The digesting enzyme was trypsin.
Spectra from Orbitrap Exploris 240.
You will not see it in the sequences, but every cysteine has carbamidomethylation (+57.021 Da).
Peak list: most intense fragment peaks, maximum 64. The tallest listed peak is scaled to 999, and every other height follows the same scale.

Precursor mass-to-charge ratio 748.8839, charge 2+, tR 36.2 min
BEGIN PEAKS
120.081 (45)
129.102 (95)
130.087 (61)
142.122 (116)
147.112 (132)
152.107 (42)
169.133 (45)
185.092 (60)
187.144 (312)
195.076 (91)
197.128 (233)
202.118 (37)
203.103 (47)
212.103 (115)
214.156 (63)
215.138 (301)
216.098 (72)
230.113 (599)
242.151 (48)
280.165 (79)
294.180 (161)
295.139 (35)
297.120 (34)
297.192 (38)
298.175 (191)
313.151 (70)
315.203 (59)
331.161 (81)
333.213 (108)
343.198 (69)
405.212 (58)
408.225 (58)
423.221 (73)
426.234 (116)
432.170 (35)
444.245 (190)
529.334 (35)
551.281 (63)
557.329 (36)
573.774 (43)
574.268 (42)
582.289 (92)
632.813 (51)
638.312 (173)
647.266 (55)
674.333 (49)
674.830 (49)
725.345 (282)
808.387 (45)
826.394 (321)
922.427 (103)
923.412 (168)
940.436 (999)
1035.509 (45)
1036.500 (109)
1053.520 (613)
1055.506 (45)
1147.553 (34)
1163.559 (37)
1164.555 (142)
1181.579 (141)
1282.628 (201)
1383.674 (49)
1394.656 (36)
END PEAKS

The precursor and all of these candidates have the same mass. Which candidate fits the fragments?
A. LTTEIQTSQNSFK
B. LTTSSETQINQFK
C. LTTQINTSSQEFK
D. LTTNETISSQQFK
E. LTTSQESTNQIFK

LTTQINTSSQEFK, choice C. Per candidate, the matched b and y ions number 6 for A, 6 for B, 15 for C, 6 for D and 6 for E.

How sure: firm
Fragment assignments: 120.081 Imm-F, 129.102 y1-H2O, 130.087 y1-NH3, 147.112 y1, 185.092 internal-TT-H2O, 187.144 a2, 197.128 b2-H2O, 202.118 internal-TQ-CO, 203.103 internal-TT, 212.103 internal-TQ-H2O, 214.156 internal-QI-CO, 215.138 b2, 216.098 internal-NT, 230.113 internal-TQ, 242.151 internal-QI, 294.180 y2, 298.175 b3-H2O, 313.151 internal-TTQ-H2O, 331.161 internal-TTQ, 343.198 internal-TQI, 405.212 y3-H2O, 423.221 y3, 426.234 b4-H2O, 432.170 internal-SSQE, 444.245 b4, 529.334 a5, 551.281 y4, 557.329 b5, 582.289 y10-H2O^2, 632.813 y11-H2O^2, 638.312 y5, 725.345 y6, 808.387 y7-H2O, 826.394 y7, 922.427 y8-H2O, 923.412 y8-NH3, 940.436 y8, 1035.509 y9-H2O, 1036.500 y9-NH3, 1053.520 y9, 1163.559 y10-H2O, 1164.555 y10-NH3, 1181.579 y10, 1282.628 y11, 1383.674 y12